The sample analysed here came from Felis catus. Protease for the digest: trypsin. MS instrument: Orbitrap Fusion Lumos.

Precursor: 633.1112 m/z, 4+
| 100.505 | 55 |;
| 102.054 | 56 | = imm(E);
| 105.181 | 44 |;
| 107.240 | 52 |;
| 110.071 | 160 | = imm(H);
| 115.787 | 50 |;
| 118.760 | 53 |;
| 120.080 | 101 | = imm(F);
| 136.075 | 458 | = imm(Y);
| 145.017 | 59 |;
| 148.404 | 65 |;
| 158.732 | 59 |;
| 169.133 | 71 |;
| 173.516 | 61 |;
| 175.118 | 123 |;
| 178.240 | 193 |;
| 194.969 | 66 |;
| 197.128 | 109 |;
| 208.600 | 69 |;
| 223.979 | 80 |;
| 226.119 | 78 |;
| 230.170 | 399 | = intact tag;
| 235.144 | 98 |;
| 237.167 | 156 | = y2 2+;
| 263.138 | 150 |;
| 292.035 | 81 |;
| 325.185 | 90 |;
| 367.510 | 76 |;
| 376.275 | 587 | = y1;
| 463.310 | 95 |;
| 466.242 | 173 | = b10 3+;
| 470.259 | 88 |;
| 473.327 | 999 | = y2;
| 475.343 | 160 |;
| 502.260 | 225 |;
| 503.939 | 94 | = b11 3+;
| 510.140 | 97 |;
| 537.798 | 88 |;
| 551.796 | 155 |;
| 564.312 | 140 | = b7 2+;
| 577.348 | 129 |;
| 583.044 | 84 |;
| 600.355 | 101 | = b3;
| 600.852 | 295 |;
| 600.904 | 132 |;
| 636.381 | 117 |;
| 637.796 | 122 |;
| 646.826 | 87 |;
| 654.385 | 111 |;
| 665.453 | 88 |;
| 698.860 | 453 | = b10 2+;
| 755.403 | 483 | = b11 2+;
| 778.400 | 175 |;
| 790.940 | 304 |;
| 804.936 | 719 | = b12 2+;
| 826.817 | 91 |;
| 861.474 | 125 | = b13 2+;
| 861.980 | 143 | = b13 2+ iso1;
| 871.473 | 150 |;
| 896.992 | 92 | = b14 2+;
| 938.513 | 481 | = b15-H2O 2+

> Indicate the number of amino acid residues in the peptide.
Length: 18 residues.

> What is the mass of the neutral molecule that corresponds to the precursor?
It comes to 2528.416 Da, via (m/z − 1.00728) × 4.

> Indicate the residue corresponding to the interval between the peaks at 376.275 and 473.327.
The spacing comes out at 97.052. That corresponds to proline (P), residue mass 97.053.

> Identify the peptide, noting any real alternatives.
#1 [TMT6plex]-IEQFHSRPGDIVIATYPK[TMT6plex] (prob. 0.99)

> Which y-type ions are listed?
y1 and y2.

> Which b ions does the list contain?
b3, b7, b10, b11, b12, b13 and b14.